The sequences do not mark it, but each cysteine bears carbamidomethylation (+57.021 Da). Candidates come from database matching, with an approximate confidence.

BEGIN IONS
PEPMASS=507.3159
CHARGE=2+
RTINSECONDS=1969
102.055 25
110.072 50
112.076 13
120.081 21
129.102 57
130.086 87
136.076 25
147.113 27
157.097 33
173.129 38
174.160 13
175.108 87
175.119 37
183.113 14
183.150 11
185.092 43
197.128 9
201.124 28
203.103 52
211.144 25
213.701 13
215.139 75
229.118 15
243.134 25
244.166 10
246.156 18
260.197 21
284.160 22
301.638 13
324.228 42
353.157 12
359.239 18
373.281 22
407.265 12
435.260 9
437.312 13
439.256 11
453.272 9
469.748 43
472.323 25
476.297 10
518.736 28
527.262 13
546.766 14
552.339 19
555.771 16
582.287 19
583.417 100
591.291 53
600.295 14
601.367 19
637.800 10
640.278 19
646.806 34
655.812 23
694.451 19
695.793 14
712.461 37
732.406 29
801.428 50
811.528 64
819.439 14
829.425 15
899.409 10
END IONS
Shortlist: {"TTVEPLLIK": 0.99}
Mods: none
Calculated mass: 1012.6168 Da
Intensity explained: 42%
Cleavages seen: 6 of 8
Observed mass: 1012.617 Da
Assignments:
- 102.06: imm. E
- 129.10: y1-H2O
- 130.09: y1-NH3
- 147.11: y1
- 175.11: a2
- 185.09: b2-H2O
- 203.10: b2
- 260.20: y2
- 284.16: b3-H2O
- 324.23: PLL internal
- 373.28: y3
- 437.31: PLLI internal
- 439.26: VEPL internal
- 453.27: EPLL internal
- 583.42: y5
- 694.45: y6-H2O
- 712.46: y6
- 811.53: y7

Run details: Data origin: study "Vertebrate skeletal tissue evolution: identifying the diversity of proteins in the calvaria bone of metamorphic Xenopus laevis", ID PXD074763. Sample source (organism): Xenopus laevis. Proteins were cut into peptides with trypsin. Measured on Q Exactive HF-X (HCD).